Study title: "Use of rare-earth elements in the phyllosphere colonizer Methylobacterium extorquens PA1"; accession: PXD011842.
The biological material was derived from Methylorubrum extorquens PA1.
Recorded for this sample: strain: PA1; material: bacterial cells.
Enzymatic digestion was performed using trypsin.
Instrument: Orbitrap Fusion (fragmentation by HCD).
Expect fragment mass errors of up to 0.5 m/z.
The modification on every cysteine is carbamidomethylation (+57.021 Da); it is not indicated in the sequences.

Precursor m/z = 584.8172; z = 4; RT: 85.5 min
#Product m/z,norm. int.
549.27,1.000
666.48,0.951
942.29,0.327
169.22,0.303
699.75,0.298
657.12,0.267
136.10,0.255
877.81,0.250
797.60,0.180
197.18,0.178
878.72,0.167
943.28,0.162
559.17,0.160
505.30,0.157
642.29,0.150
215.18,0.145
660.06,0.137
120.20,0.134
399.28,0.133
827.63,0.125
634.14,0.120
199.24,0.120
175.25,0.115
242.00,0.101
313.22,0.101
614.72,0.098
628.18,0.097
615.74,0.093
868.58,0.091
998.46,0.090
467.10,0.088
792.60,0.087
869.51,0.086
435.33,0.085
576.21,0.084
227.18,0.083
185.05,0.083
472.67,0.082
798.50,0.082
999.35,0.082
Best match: SGPVLETALRPLYAAYEAMKR
Confidence: very high
Alternatives: none found
Elemental formula: C105H170N28O30S | Mass error: +1.6 ppm | Intensity explained: 44% | From protein: Ribonuclease R (rnr, A0AAX3WLK4) | Residues: 406-426 | Precursor neutral mass: 2335.240 Da | Order taken from the database: S1-P3, T7-R10, P11-A15, A18-K20
Interpreted peaks:
- y1, 175.25
- y4, 505.30
- y5, 634.14
- y6, 797.60
- y6(2+), 399.28
- y11(2+), 657.12
- y15(2+), 877.81
- y16(2+), 942.29
- y17(2+), 998.46
- b3, 242.00
- a4, 313.22
- y17(3+) or b7-18, 666.48
- b9 or y7, 868.58
- imm Y, 136.10
- y6+i, 798.50